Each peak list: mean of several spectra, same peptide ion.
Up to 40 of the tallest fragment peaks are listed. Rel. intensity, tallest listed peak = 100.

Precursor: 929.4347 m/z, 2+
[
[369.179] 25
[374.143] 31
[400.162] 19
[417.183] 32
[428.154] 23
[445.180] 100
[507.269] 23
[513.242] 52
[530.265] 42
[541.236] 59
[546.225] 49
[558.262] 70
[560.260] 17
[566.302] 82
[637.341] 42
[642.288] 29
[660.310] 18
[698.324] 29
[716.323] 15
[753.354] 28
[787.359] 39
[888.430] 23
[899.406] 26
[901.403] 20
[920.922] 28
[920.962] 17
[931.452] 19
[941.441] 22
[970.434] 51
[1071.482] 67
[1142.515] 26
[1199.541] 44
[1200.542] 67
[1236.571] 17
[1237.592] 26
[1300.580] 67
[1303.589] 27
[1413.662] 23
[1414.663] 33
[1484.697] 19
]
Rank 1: GANMAITGATAM[Oxidation]DAPFFR, probability 99%
Bond coverage: 10 of 17
Fragment ions: b5 445.180; y4 566.302; b6 558.262; y9 1071.482; y12 1300.580; b6-NH3 541.236; y8 970.434; y11 1199.541; a6 530.265; y5 637.341; b9 787.359; y13 isotope 1414.663; a5 417.183; b4 374.143; b7-NH3 642.288; b8-H2O 698.324; precursor-NH3 2+ 920.922; y10 1142.515; y7 899.406; y13 1413.662; b5-NH3 428.154; b11-H2O 941.441; y14 1484.697; y12-CH4SO 1236.571; b8 716.323

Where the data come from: The specimen is from Zea mays. How were the ions fragmented? By CID.